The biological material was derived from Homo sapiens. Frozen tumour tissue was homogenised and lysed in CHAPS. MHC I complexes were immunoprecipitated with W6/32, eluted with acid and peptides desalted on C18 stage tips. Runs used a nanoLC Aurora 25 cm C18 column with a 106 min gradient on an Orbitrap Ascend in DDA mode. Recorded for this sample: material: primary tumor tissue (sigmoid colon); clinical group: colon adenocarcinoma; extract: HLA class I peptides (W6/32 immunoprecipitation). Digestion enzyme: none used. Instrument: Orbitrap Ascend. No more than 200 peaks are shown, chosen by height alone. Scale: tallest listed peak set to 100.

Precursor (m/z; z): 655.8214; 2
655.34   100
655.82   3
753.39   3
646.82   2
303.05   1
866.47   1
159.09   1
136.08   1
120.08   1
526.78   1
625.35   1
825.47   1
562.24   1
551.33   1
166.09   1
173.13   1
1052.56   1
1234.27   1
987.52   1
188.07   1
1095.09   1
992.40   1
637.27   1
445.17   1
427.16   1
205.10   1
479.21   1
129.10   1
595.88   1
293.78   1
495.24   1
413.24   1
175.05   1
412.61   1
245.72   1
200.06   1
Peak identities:
166.09  y(1)
551.33  y(4)
753.39  y(6)
866.47  y(7)
1052.56  y(8)
526.78  y(8)++
445.17  b(3)
495.24  b(8)++
427.16  b(3)-H2O
646.82  precursor-H2O++
655.82  precursor++
120.08  imm. F
159.09  imm. W
Proposed peptides:
  EEWISDKTRF 99%
Formula: C59H87N15O19
Error: -1.5 ppm
Bonds covered: 6 of 9
Neutral mass: 1309.628 Da